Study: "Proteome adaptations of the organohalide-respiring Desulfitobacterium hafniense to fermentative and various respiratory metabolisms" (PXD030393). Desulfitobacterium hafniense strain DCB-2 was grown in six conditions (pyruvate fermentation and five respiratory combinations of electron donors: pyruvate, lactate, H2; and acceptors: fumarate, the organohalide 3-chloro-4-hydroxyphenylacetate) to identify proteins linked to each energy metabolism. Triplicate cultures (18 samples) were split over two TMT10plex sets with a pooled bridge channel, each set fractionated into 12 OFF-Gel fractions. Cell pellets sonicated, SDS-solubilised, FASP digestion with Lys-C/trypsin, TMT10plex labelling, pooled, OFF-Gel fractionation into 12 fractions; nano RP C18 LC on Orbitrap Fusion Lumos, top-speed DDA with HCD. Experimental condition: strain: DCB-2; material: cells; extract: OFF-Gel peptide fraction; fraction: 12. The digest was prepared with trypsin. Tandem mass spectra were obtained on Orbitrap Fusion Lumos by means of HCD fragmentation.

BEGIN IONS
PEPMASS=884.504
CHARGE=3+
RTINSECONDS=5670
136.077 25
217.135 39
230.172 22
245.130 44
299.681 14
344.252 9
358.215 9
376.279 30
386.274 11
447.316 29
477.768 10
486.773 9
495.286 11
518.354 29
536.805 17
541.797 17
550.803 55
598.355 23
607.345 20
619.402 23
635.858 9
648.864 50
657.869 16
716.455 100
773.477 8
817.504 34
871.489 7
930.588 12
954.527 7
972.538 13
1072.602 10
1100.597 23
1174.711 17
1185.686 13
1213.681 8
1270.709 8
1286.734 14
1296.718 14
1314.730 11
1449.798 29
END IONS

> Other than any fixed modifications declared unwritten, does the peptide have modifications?
Yes: a TMT 6/10/11-plex tag on the N-terminus and a TMT 6/10/11-plex tag on K20.

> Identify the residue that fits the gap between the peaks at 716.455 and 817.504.
The distance between the peaks is 101.049, which fits the residue mass of threonine (T), 101.048.

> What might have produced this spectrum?
[TMT6plex]-RPDTTATQLTYPFITPTAAK[TMT6plex]
Est. probability: 99%
Other candidates: none found

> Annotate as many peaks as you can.
y5+ 716.455, b8++ 550.803, b10-H2O++ 648.864, int PF 245.130, int PF-CO 217.135, y6+ 817.504, y1+ 376.279, y2+ 447.316, y3+ 518.354, immonium Y 136.077, b3+ 598.355, y4+ 619.402, b8+ 1100.597, whole tag 230.172, b9++ 607.345, b8-H2O++ 541.797, y9+ 1174.711, b10++ 657.869, b3++ 299.681, a10+ 1286.734, b10-H2O+ 1296.718, a9+ 1185.686, b7+ 972.538, y7+ 930.588, b1+ 386.274, b10+ 1314.730, a8+ 1072.602, b7-H2O++ 477.768, b7++ 486.773, int PFI 358.215, b9+ 1213.681, b7-H2O+ 954.527, b6+ 871.489